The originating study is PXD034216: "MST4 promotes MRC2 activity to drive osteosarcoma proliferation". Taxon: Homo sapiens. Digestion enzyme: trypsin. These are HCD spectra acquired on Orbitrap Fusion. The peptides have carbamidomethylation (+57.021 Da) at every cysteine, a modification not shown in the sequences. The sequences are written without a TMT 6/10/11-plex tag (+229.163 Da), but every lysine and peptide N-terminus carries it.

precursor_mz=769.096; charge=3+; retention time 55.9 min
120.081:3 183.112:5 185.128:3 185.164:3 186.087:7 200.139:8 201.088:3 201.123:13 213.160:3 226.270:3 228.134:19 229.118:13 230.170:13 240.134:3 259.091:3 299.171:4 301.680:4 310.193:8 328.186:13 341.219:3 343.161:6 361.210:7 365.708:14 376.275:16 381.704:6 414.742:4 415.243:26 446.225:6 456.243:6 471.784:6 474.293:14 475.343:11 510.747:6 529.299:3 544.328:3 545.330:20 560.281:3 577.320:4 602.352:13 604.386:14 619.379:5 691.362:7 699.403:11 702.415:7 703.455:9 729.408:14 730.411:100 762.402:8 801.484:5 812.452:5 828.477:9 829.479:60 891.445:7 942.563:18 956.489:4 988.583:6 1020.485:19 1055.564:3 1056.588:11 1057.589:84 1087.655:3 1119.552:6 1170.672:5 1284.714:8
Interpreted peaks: [(376.275, "y1 +K"), (475.343, "y2 +V"), (604.386, "y3 +E"), (703.455, "y4 +V"), (988.583, "y7 +GDL"), (1087.655, "y8 +V"), (544.328, "y8^2+"), (577.320, "b3 +M(+15.99)SI"), (691.362, "b4 +N"), (762.402, "b5 +A"), (891.445, "b6 +E"), (1020.485, "b7 +E"), (1119.552, "b8 +V"), (699.403, "y11-17^2+"), (446.225, "b2-18"), (956.489, "b7-64"), (230.170, "whole tag")]
Candidate peptides:
* M(+15.99)SINAEEVVVGDLVEVK (high, 99%)
Modified residues: oxidation on M1
Molecular formula: C95[13C]8H175N21[15N]2O33S
Backbone bonds with an ion: 12 of 16
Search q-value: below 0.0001
Protein match: Sodium/potassium-transporting ATPase subunit alpha-1 (ATP1A1, P05023)
Protein positions: 178-194
Organism: Homo sapiens
Precursor neutral mass: 2304.266 Da